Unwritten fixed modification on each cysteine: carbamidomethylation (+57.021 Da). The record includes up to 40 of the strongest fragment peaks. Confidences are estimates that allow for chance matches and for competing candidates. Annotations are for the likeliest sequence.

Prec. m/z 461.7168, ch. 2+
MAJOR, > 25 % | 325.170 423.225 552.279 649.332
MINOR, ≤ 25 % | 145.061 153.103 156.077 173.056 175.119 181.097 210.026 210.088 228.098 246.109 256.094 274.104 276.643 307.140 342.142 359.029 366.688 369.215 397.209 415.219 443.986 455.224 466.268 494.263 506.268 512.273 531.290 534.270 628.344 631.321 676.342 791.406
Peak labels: 156.08 = y1, 342.14 = y3, 455.22 = y4, 552.28 = y5, 276.64 = y5 2+, 649.33 = y6, 325.17 = y6 2+, 173.06 = b2, 274.10 = b3, 534.27 = y5-H2O, 631.32 = y6-H2O, 366.69 = y7-H2O 2+, 256.09 = b3-H2O, 145.06 = a2, 246.11 = a3, 397.21 = PIDA internal, 423.23 = PPID internal, 494.26 = PPIDA internal
Top candidate: DGTPPIDAH (99%)
Mods: none
Formula: C39H59N11O15
Monoisotopic mass: 921.4192 Da
Backbone bonds with an ion: 6 of 8
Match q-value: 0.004
Taxon: Homo sapiens
Neutral mass: 921.419 Da
Specificity: one end was not made by the enzyme

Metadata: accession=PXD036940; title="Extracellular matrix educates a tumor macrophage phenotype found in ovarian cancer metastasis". Sample origin: Homo sapiens. Enzymatic digestion was performed using trypsin. Which instrument? Q Exactive.